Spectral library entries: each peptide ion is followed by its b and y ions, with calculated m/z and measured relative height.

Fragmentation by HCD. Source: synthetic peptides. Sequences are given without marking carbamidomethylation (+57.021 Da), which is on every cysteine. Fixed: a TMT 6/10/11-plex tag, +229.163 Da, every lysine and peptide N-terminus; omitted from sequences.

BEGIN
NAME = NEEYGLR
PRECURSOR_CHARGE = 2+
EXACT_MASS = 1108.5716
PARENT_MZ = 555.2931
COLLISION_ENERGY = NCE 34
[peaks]
175.119=84 [y1]
288.203=3 [y2]
344.213=14 [b1]
345.224=6 [y3]
473.256=31 [b2]
508.288=60 [y4]
602.298=82 [b3]
637.330=28 [y5]
765.362=27 [b4]
766.373=21 [y6]
822.383=100 [b5]
935.467=43 [b6]
END

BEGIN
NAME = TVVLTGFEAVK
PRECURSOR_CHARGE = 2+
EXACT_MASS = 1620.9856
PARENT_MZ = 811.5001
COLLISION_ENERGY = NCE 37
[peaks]
331.218=66 [b1]
376.276=89 [y1]
430.286=89 [b2]
475.344=31 [y2]
529.355=100 [b3]
546.381=43 [y3]
642.439=58 [b4]
675.424=20 [y4]
743.486=27 [b5]
800.508=19 [b6]
822.492=13 [y5]
879.514=41 [y6]
947.576=13 [b7]
980.561=44 [y7]
1076.619=23 [b8]
1093.646=33 [y8]
1147.656=18 [b9]
1192.714=21 [y9]
1246.724=11 [b10]
1291.782=11 [y10]
END

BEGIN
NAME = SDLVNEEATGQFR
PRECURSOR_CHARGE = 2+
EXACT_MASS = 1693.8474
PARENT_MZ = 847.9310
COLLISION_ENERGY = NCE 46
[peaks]
175.119=25 [y1]
317.202=12 [b1]
322.187=5 [y2]
432.229=100 [b2]
450.246=2 [y3]
507.267=5 [y4]
545.313=37 [b3]
608.315=3 [y5]
644.382=19 [b4]
679.352=8 [y6]
758.425=14 [b5]
808.395=4 [y7]
887.467=7 [b6]
937.437=1 [y8]
1016.510=3 [b7]
1051.480=1 [y9]
1263.633=2 [y11]
END